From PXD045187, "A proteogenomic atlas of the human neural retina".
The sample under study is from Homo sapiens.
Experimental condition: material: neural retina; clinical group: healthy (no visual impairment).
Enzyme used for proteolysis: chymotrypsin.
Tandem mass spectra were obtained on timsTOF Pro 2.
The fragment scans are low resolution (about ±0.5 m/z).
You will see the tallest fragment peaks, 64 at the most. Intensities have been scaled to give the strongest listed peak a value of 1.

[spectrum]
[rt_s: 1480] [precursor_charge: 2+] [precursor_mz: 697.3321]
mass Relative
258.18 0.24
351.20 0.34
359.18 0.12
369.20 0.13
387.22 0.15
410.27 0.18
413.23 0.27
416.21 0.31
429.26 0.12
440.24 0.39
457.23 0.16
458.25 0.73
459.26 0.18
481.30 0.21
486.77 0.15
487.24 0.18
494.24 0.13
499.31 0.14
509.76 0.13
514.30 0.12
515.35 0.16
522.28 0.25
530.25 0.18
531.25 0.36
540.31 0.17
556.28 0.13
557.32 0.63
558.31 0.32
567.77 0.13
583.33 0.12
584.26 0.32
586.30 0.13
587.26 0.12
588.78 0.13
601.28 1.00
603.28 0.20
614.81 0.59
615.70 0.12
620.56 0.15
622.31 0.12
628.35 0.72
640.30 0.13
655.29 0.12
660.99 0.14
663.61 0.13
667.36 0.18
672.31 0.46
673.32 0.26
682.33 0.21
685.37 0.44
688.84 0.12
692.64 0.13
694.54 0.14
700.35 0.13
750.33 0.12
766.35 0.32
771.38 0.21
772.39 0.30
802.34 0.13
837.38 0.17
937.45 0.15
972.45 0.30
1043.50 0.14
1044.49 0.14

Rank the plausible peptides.
1. VAESAVAGSAEANAF: 0.99

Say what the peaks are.
m/z 351.20: y_3 +NAF
m/z 622.31: y_6 +AEA
m/z 766.35: y_8 +GS
m/z 837.38: y_9 +A
m/z 387.22: b_4
m/z 458.25: b_5 +A
m/z 557.32: b_6 +V
m/z 628.35: b_7 +A
m/z 685.37: b_8 +G
m/z 772.39: b_9 +S
m/z 972.45: b_11 +AE
m/z 1043.50: b_12 +A
m/z 369.20: b_4-18
m/z 440.24: b_5-18
m/z 667.36: b_8-18
m/z 359.18: a_4
m/z 459.26: b_5 iso1

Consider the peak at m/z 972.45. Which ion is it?
m/z 972.45 represents b_11, namely the first 11 residues (VAESAVAGSAE), charge 1+.